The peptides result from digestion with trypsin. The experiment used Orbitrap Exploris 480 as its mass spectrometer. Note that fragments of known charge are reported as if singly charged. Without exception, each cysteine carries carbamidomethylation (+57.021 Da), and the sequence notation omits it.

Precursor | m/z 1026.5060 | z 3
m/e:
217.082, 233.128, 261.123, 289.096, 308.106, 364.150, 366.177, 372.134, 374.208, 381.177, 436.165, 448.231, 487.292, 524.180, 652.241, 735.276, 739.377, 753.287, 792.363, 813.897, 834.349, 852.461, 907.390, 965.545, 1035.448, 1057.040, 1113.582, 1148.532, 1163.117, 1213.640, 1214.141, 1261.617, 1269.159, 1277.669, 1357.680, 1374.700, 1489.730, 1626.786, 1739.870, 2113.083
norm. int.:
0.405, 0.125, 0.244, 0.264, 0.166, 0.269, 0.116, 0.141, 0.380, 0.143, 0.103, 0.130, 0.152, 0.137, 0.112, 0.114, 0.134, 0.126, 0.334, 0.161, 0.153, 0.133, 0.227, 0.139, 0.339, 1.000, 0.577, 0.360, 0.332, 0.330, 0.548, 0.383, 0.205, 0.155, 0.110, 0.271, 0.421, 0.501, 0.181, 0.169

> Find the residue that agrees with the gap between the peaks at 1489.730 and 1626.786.
Peak-to-peak difference 137.056; matches histidine (H), residue mass 137.059.

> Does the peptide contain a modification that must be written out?
The answer is no.

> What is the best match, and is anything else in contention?
1. TDFCQTVLPYLIHDILLQDTNESWR 99%

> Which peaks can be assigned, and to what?
* 217.082 = b2
* 233.128 = internal-PY-CO
* 261.123 = internal-PY
* 289.096 = internal-CQ
* 308.106 = internal-FC
* 364.150 = b3
* 366.177 = internal-IHD
* 374.208 = internal-LPY
* 436.165 = internal-FCQ
* 448.231 = y3
* 487.292 = internal-LPYL
* 524.180 = b4
* 652.241 = b5
* 735.276 = b6-H2O
* 739.377 = internal-PYLIHD
* 753.287 = b6
* 792.363 = y6
* 813.897 = y13++
* 834.349 = b7-H2O
* 907.390 = y7
* 1035.448 = y8
* 1057.040 = y17++
* 1113.582 = y18++
* 1148.532 = y9
* 1163.117 = y19++
* 1213.640 = y20++
* 1214.141 = y20++ 13C
* 1261.617 = y10
* 1269.159 = y21-NH3++
* 1277.669 = y21++
* 1357.680 = y22++
* 1374.700 = y11
* 1489.730 = y12
* 1626.786 = y13
* 1739.870 = y14
* 2113.083 = y17

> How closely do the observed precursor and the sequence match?
From the calculated m/z, 1026.5061, an error of -0.1 ppm follows.

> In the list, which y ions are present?
y3, y6, y7, y8, y9, y10, y11, y12, y13, y14, y17, y18, y19, y20, y21 and y22.

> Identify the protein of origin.
Serine-protein kinase ATM (ATM, Q13315), residues 1835 to 1859.